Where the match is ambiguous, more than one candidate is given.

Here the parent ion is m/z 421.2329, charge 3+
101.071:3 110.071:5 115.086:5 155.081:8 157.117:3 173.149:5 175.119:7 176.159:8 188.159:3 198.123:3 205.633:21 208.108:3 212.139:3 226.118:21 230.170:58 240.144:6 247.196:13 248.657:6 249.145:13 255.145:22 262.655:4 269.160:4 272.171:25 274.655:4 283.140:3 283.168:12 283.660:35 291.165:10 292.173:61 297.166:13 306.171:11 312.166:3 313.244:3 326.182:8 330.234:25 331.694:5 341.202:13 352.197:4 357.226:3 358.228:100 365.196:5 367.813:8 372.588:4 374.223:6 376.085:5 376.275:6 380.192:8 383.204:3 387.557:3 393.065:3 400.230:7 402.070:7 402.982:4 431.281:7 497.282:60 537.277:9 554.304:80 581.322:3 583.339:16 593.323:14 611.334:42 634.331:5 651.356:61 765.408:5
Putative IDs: {"[+229.1629]-QPS[-18.0106]SPGPQPR": "65%", "[+229.1629]-QPSS[-18.0106]PGPQPR": "20%"}
Localization is not certain.
Source protein: Alpha-1-syntrophin (Snta1, Q61234)
Residues: 192-201
Organism: Mus musculus
Observed mass: 1260.677 Da
Identified fragments, assuming the first:
immonium Q 101.071
internal PG 155.081
y1 175.119
internal PQ-CO 198.123
internal PQ 226.118
whole tag 230.170
y4(2+) 249.145
y2-NH3 255.145
y2 272.171
internal GPQ 283.140
y6(2+) 326.182
a1 330.234
b1 358.228
internal PGPQ 380.192
y3-NH3 383.204
y3 400.230
y4 497.282
y5-NH3 537.277
y5 554.304
a4 583.339
b4-H2O 593.323
b4 611.334
y6-NH3 634.331
y6 651.356
b6 765.408

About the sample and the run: Source organism: Mus musculus. Sample conditions: strain: C57BL/6J; material: quadriceps muscle; extract: TiO2 phosphopeptide enrichment (acetyl-lysine flow-through); sex: female; mixed groups: young, aged, aged + Corylin, pooled reference. Protein digestion was performed with trypsin. What were the spectra measured on? Orbitrap Fusion Lumos.